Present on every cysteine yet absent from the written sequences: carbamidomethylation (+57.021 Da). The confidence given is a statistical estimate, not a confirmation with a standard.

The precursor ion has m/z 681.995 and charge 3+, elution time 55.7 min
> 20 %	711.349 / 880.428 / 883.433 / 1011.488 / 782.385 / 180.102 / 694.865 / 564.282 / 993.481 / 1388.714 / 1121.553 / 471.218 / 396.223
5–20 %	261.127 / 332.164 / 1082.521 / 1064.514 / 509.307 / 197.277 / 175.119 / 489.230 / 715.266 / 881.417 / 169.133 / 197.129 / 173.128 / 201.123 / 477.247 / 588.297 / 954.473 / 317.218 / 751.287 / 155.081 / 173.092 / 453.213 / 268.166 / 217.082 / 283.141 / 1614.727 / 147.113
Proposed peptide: SSNSLVTDSAAGATAFSCGLK 99%
PTMs: only the fixed ones; Explained intensity: 55%; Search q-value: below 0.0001; From protein: Alkaline phosphatase (SMACR_01952, A0A8S8ZLL2); Organism: Sordaria macrospora; Precursor neutral mass: 2042.963 Da
Peak assignments: 147.113 -> y1; 155.081 -> AT-H2O internal; 173.092 -> AT internal; 173.128 -> SL-CO internal; 201.123 -> SL internal; 217.082 -> TD internal; 317.218 -> y3; 471.218 -> b5-H2O; 477.247 -> y4; 489.230 -> b5; 564.282 -> y5; 588.297 -> b6; 711.349 -> y6; 782.385 -> y7; 883.433 -> y8; 954.473 -> y9; 993.481 -> y10-H2O; 1011.488 -> y10; 1064.514 -> y11-H2O; 1082.521 -> y11

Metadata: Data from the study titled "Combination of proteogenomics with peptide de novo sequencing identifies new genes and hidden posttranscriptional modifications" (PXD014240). The sample under study is from Sordaria macrospora. Experimental condition: strain: R19027 (wild type); genotype: wild type; genome: PRJNA391581; material: mycelium; time: 7 days; medium: BMM liquid medium; method: trypsin digestion, pH 8. Proteolytic enzyme: trypsin.